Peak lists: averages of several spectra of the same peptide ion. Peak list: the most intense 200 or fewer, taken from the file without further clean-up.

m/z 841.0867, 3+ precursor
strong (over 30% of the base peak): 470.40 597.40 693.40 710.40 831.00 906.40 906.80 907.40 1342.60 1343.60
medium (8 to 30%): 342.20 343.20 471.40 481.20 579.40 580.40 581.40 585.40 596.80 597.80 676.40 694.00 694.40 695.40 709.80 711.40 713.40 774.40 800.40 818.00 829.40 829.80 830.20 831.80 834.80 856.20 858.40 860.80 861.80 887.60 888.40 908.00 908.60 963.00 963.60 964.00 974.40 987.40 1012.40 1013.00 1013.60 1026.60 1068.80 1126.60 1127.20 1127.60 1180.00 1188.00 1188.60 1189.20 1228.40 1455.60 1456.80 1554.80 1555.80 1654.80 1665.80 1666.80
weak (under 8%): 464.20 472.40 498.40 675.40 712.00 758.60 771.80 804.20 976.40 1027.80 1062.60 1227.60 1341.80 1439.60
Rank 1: GNVQVVIPFITESYSSSQDPPEK
Estimated confidence: 90%
PTMs: none
Theoretical neutral mass: 2520.2384 Da
Interpreted peaks:
* 470.40 = y4
* 710.40 = b7
* 906.40 = y16++
* 597.40 = b6
* 1188.00 = b22++
* 580.40 = b6-NH3
* 963.00 = y17++
* 471.40 = y4 isotope
* 585.40 = y5
* 711.40 = b7 isotope
* 818.00 = b15++
* 800.40 = y7
* 861.80 = b16++
* 887.60 = y8
* 1026.60 = b19++
* 713.40 = y6
* 579.40 = b6-H2O
* 581.40 = b6-NH3 isotope
* 774.40 = b14++
* 974.40 = y9
* 498.40 = b5

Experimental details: Organism: Danio rerio. Fragmentation was carried out by CID. MS2 resolution: low (0.5 m/z tolerance).